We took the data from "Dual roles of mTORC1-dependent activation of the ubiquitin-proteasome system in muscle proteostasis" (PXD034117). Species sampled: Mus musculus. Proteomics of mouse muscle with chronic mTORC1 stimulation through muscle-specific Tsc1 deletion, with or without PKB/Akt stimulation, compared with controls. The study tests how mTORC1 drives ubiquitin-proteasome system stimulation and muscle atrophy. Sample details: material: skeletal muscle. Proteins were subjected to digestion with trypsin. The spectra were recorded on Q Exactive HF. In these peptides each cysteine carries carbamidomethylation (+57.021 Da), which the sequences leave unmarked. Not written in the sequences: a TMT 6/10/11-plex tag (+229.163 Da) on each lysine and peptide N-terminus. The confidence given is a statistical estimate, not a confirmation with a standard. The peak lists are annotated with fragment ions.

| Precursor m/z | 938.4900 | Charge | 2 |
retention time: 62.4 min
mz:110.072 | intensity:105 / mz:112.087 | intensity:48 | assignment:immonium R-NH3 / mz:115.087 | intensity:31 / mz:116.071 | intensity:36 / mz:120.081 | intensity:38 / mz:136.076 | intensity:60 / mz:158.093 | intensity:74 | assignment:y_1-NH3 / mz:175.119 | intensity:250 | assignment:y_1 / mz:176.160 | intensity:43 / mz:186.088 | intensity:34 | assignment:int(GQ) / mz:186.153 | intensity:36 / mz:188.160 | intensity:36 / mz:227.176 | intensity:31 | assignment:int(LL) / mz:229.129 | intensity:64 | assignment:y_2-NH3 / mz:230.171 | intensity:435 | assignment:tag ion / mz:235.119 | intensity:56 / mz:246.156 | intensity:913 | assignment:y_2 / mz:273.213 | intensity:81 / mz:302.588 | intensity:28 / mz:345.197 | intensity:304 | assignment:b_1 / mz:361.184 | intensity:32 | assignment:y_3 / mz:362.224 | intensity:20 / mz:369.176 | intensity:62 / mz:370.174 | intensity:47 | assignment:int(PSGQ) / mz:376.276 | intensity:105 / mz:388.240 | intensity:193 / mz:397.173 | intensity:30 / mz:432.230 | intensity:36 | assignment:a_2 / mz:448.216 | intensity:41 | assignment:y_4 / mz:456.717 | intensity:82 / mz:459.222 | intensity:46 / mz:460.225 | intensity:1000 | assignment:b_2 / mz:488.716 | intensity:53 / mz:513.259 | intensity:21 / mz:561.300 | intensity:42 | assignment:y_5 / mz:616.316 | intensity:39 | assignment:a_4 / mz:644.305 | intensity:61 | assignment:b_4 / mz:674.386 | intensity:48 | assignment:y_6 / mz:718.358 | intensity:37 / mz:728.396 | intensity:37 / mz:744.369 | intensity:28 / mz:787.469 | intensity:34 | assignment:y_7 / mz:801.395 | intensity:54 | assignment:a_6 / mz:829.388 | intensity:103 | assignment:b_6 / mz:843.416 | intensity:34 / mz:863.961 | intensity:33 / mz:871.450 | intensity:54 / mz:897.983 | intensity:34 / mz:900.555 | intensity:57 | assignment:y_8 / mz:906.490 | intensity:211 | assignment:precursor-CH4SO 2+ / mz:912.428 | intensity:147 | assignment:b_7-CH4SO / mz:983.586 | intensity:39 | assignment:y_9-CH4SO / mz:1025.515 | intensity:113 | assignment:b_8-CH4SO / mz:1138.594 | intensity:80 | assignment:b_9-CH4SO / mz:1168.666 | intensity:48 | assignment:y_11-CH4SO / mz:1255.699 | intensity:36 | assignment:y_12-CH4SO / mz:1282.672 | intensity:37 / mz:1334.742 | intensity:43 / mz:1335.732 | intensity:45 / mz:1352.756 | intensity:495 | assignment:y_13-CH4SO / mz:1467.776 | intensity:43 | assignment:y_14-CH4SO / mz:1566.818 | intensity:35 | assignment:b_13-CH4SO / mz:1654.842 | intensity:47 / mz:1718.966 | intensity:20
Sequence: DDPSGQM[+15.9949]LLLLSDAR
Estimated confidence: 0.99
Modifications: oxidation on M7
Chemical formula: C76[13C]4H135N20[15N]O28S
Monoisotopic mass: 1874.9611 Da
Share of listed intensity explained: 76%
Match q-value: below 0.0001
From protein: Plectin (Plec, Q9QXS1)
Stretches of unproven order: P3-S4, G5-Q6